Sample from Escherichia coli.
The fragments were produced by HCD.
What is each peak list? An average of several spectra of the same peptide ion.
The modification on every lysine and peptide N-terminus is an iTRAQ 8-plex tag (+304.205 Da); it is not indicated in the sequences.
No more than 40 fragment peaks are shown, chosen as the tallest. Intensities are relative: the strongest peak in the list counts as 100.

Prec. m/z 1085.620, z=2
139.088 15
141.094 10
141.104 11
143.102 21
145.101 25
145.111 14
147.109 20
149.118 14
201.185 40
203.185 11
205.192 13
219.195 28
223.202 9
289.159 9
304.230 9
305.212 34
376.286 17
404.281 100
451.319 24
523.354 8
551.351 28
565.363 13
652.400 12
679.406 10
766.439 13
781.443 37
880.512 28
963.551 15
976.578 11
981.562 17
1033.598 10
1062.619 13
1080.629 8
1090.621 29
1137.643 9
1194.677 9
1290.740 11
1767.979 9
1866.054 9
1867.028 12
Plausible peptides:
* VFTEVTVGGPLSNNK, 99%
Calculated mass: 2169.2255 Da
Matched intensity: 62%
Bond coverage: 13 of 14
Order not shown by the fragments: P10-L11
Labelled peaks: 305.21 [tag ion], 376.29 [a1], 404.28 [b1], 451.32 [y1], 523.35 [a2], 551.35 [b2], 565.36 [y2], 652.40 [b3], 679.41 [y3], 766.44 [y4], 781.44 [b4], 880.51 [b5], 963.55 [b6-H2O], 976.58 [y6], 981.56 [b6], 1033.60 [y7], 1062.62 [b7-H2O], 1080.63 [b7], 1090.62 [y8], 1137.64 [b8], 1194.68 [b9], 1290.74 [y10]